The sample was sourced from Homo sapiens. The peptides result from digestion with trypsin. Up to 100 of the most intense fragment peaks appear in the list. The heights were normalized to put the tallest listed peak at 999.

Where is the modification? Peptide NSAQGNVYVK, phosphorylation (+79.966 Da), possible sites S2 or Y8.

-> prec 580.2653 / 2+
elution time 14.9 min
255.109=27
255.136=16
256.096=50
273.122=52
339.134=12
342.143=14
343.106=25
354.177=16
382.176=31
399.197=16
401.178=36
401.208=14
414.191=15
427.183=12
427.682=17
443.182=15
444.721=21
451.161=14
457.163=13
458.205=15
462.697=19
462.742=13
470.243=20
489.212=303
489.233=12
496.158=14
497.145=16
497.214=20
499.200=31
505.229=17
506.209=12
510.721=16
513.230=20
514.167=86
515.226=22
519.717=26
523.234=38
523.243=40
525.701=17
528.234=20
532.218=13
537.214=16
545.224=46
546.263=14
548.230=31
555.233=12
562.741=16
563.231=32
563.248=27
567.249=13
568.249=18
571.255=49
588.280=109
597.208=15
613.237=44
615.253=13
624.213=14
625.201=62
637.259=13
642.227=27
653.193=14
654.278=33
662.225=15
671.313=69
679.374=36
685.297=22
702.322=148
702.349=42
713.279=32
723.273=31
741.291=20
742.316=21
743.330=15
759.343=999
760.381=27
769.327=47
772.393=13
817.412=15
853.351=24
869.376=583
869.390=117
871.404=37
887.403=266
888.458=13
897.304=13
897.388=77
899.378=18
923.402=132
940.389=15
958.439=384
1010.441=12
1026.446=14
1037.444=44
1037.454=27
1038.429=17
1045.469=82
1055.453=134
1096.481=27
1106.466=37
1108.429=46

Modification at Y8 explains y_3 at 489.212, y_6 at 759.343 and y_8 at 958.439; modification at S2 does not. It is on Y8, making the peptide NSAQGNVY(ph)VK.

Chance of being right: 99%
Peak assignments:
| m/z | ion |
|---|---|
| 489.212 | y_3 +Y(ph)VK |
| 588.280 | y_4 +V |
| 702.322 | y_5 +N |
| 759.343 | y_6 +G |
| 887.403 | y_7 +Q |
| 958.439 | y_8 +A |
| 1045.469 | y_9 +S |
| 523.243 | y_9²⁺ |
| 273.122 | b_3 +NSA |
| 401.178 | b_4 +Q |
| 671.313 | b_7 +GNV |
| 685.297 | y_5-NH3 |
| 742.316 | y_6-NH3 |
| 255.109 | b_3-H2O |
| 256.096 | b_3-NH3 |
| 654.278 | b_7-NH3 |
| 571.255 | precursor-H2O²⁺ |
| 343.106 | internal-VY(ph) |
| 399.197 | internal-QGNV |
| 514.167 | internal-GNVY(ph) |